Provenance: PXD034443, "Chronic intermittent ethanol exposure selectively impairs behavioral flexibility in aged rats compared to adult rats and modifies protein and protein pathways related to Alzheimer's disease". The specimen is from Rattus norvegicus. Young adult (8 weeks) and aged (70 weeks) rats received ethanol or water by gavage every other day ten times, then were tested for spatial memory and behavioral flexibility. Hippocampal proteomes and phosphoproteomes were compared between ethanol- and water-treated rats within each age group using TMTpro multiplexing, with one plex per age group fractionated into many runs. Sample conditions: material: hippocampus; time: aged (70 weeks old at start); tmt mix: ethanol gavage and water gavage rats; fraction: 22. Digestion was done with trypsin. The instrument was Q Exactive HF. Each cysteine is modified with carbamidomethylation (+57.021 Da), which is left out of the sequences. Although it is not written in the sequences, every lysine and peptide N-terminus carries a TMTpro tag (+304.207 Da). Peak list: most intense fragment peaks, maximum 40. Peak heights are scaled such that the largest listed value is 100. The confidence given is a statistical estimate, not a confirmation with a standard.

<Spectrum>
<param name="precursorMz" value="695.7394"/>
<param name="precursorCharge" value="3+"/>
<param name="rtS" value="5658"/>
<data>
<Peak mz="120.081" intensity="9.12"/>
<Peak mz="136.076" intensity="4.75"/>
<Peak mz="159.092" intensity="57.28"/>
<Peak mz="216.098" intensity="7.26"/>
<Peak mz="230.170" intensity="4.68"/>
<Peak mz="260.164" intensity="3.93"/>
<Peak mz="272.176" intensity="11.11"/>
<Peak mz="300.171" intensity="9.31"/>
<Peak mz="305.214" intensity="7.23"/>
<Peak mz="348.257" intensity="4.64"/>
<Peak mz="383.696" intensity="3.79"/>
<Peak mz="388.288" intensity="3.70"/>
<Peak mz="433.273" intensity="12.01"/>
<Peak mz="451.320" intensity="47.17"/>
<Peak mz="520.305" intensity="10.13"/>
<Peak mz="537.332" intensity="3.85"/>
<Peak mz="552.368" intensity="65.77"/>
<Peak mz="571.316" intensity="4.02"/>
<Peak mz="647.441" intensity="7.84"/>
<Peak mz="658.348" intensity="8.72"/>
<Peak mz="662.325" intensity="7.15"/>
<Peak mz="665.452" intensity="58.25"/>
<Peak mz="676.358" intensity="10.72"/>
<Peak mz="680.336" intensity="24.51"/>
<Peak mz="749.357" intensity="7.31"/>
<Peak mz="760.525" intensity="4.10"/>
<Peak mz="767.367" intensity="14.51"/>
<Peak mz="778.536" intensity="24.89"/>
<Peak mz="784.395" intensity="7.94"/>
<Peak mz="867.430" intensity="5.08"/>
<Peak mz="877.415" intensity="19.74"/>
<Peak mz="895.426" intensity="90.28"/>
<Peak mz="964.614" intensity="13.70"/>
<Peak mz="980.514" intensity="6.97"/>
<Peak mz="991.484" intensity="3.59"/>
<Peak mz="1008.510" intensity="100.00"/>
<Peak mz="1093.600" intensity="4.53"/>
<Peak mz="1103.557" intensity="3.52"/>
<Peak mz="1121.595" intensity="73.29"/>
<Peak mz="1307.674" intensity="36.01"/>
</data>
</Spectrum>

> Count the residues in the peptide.
12 amino acid residues.

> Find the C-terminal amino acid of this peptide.
K (lysine).

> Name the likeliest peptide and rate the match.
QSCSQLLWLLTK
Confidence in the match: very high, 99%
Not ruled out: none

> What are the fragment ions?
immonium W (159.092), internal SQ (216.098), internal LW-CO (272.176), internal LW (300.171), intact tag (305.214), b1 (433.273), y1 (451.320), b2 (520.305), y2 (552.368), y3-H2O (647.441), b3-H2O (662.325), y3 (665.452), b3 (680.336), b4-H2O (749.357), y4-H2O (760.525), b4 (767.367), y4 (778.536), a5 (867.430), b5-H2O (877.415), b5 (895.426), y5 (964.614), a6 (980.514), b6-NH3 (991.484), b6 (1008.510), a7 (1093.600), b7 (1121.595), b8 (1307.674)

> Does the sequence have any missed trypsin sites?
The peptide contains none.

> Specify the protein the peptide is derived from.
Family with sequence similarity 151, member B (Fam151b, A0ABZ3NNM5), residues 210 to 221.